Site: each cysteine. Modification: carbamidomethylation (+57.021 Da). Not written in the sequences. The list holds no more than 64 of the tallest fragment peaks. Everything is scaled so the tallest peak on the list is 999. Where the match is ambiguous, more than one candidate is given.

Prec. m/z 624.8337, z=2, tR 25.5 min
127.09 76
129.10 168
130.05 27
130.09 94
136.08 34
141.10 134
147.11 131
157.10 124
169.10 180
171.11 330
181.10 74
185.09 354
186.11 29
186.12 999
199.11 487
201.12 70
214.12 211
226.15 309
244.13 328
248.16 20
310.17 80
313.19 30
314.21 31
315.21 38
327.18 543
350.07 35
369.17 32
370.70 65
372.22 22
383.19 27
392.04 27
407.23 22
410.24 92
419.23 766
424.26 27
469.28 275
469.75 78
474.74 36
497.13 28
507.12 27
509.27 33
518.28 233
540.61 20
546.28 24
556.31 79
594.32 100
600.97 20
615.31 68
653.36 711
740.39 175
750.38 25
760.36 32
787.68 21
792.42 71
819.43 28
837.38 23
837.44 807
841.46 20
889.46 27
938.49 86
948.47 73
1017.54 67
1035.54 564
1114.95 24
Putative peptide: NVPTPSPSPKPQ
Estimated confidence: high
Chemical formula: C55H89N15O18
Precursor error: +1.5 ppm
Intensity explained: 82%
Protein match: Fatty acid elongase 2 (ELO2, P25358)
Species: Saccharomyces cerevisiae
Measured neutral mass: 1247.653 Da
Stretches of unproven order: N1-V2, P11-Q12
Annotated peaks:
127.09 76 n/a
129.10 168 n/a
130.05 27 y1-17
130.09 94 n/a
136.08 34 n/a
141.10 134 n/a
147.11 131 n/a
157.10 124 int. PS-28
169.10 180 n/a
171.11 330 int. PT-28
181.10 74 int. PT-18
185.09 354 int. PS
186.11 29 n/a
186.12 999 a2
199.11 487 int. PT
201.12 70 n/a
214.12 211 b2
226.15 309 int. PK
244.13 328 y2
248.16 20 n/a
310.17 80 n/a
313.19 30 int. SPK
314.21 31 n/a
315.21 38 n/a
327.18 543 y6^2
350.07 35 n/a
369.17 32 int. PSPS
370.70 65 y7^2
372.22 22 y3
383.19 27 int. PTPS
392.04 27 n/a
407.23 22 n/a
410.24 92 int. PSPK
419.23 766 y8^2
424.26 27 n/a
469.28 275 y4
469.75 78 y9^2
474.74 36 n/a
497.13 28 n/a
507.12 27 n/a
509.27 33 b5
518.28 233 y10^2
540.61 20 n/a
546.28 24 n/a
556.31 79 y5
594.32 100 int. PSPSPK
600.97 20 n/a
615.31 68 n/a
653.36 711 y6
740.39 175 y7
750.38 25 n/a
760.36 32 n/a
787.68 21 n/a
792.42 71 n/a
819.43 28 y8-18
837.38 23 n/a
837.44 807 y8
841.46 20 n/a
889.46 27 n/a
938.49 86 y9
948.47 73 n/a
1017.54 67 y10-18
1035.54 564 y10
1114.95 24 n/a

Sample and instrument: Sample from Saccharomyces cerevisiae. Recorded for this sample: strain: BY4742 derivative; material: purified oligosaccharyltransferase complex; genotype: OST3 complex only (ost6 deletion, OST3 overexpression, OST4-1D4 tag); extract: tryptic peptides, EndoH deglycosylated. The enzyme used for digestion was trypsin. Tandem mass spectra were obtained on Q Exactive by means of HCD fragmentation.